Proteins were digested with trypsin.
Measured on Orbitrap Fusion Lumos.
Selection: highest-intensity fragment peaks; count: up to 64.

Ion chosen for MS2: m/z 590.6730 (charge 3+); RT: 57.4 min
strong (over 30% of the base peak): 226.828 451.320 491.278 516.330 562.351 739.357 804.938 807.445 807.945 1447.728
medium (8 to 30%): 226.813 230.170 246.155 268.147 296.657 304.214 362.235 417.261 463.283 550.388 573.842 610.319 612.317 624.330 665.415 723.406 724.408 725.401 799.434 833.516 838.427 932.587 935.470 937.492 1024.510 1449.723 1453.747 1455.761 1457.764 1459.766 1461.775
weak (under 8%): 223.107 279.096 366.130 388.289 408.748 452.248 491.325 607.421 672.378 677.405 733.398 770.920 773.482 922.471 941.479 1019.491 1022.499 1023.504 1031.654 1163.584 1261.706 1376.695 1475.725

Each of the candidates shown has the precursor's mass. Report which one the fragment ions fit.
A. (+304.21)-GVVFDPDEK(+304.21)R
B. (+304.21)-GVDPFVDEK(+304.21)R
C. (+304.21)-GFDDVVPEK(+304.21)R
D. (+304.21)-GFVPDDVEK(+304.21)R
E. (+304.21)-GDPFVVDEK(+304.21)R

(+304.21)-GFDDVVPEK(+304.21)R, listed as C. Match counts for b and y ions: 4 for A, 4 for B, 15 for C, 6 for D and 4 for E.

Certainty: 99%
Marked peaks:
607.42: y2
304.21: y2 2+
833.52: y4
417.26: y4 2+
932.59: y5
1031.65: y6
516.33: y6 2+
573.84: y7 2+
1261.71: y8
362.24: b1
624.33: b3
739.36: b4
838.43: b5
937.49: b6
1163.58: b8
408.75: y4-NH3 2+